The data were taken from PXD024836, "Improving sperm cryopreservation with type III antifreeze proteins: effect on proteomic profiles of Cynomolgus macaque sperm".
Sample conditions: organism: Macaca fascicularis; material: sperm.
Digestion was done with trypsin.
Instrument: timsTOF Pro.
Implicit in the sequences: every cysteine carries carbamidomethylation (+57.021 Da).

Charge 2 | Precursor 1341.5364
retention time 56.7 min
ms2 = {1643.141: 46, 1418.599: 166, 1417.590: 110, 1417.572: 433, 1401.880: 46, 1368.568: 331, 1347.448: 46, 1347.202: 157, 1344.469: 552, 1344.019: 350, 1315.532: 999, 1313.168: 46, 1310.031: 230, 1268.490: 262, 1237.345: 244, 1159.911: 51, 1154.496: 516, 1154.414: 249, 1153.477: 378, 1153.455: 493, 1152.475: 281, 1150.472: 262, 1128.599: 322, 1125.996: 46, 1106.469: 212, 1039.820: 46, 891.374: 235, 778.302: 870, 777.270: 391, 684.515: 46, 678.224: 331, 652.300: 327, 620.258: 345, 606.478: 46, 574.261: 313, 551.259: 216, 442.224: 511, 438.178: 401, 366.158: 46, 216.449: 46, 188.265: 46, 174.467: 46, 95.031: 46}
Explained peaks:
y3 +CMK 438.178
y4 +L 551.259
y5 +T 652.300
y9 1152.475
y10 +Y 1315.532
y19^2+ 1153.477
b8 891.374
Assignment: DFNPVCGTDM(ox)ITYPNECTLCMK (strong)
Elemental formula: C111H172N28O39S5
Calculated mass: 2681.0940 Da
Precursor mass error: -13.3 ppm
Explained intensity: 25%
Bond coverage: 7 of 21